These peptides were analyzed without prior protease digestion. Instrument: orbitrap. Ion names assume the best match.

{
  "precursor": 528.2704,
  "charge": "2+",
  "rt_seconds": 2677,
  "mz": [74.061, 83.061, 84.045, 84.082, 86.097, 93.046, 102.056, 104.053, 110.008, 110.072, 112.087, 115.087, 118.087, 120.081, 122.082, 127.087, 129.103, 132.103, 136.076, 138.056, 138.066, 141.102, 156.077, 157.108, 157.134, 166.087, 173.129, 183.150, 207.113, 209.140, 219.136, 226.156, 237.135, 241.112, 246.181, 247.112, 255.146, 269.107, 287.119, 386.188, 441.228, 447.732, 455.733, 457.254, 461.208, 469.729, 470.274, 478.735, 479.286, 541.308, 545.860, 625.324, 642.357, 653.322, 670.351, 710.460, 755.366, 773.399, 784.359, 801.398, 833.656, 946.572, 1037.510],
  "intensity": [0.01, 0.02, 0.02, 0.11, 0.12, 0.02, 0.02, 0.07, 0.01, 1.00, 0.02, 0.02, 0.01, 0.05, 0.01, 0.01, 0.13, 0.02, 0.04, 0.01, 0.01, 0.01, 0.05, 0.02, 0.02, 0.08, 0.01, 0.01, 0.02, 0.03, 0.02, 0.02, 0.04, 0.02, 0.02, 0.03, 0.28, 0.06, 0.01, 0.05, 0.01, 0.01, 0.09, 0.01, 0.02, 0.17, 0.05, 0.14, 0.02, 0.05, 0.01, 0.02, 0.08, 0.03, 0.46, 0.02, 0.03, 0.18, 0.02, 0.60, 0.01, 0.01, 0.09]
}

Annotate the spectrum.
118.087 y1
255.146 y2
386.188 y3
470.274 b4
541.308 b5
670.351 b6
801.398 b7
469.729 b8++
237.135 y2-H2O
653.322 b6-NH3
784.359 b7-NH3
642.357 a6
773.399 a7
241.112 int(MH-CO)
269.107 int(MH)
84.045 E-H2O immonium
86.097 L/I immonium
102.056 E immonium
104.053 M immonium
110.072 H immonium
112.087 R-NH3 immonium

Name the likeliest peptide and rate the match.
RLAEAEMHV
Match probability: 99%